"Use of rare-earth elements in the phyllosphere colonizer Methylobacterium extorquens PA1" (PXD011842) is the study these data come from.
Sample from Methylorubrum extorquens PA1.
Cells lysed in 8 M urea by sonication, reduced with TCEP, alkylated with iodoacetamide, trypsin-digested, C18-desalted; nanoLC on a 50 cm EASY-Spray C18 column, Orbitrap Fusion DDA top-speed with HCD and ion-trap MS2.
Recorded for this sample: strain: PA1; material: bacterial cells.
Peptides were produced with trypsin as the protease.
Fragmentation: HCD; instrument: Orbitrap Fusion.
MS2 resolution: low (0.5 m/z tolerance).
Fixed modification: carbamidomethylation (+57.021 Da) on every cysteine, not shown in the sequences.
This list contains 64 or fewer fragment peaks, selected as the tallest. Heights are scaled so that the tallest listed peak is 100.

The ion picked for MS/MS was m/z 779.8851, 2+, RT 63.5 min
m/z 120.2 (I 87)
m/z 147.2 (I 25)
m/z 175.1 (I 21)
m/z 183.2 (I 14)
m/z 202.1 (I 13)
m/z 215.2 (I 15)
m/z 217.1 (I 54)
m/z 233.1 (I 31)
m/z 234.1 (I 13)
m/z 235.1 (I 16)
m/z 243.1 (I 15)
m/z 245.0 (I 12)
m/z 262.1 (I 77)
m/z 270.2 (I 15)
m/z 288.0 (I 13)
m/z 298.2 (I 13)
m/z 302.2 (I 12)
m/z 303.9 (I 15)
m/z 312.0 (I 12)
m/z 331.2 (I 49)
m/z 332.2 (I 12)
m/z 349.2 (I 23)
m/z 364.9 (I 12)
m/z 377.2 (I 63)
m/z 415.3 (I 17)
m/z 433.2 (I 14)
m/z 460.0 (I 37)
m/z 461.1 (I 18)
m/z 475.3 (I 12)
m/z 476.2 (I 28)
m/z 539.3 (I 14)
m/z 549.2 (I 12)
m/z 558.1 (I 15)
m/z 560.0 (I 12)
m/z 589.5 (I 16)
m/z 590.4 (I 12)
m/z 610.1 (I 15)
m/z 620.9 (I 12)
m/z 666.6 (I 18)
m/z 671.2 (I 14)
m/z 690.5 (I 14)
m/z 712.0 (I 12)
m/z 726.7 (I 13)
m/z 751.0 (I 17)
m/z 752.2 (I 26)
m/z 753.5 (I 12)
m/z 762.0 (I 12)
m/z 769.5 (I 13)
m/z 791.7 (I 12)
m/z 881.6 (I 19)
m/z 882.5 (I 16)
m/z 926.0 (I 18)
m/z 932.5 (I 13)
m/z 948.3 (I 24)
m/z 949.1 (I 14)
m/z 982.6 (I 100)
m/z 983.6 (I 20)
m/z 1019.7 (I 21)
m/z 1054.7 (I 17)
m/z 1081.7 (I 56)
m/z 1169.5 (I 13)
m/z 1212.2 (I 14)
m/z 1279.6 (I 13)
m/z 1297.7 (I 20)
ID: FNSEVTEYLVTEK (prob. 99%)
Modifications: none; Calculated monoisotopic mass: 1557.7563 Da; Mass error: -0.4 ppm; Matched intensity: 38%; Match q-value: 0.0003; Measured neutral mass: 1557.756 Da
Labelled peaks: 147.2 y1; 377.2 y3; 476.2 y4; 589.5 y5; 881.6 y7; 982.6 y8; 1081.7 y9; 1297.7 y11; 262.1 b2; 349.2 b3; 1279.6 y11-H2O; 245.0 b2-NH3; 331.2 b3-H2O; 549.2 a5; 983.6 y8 M+1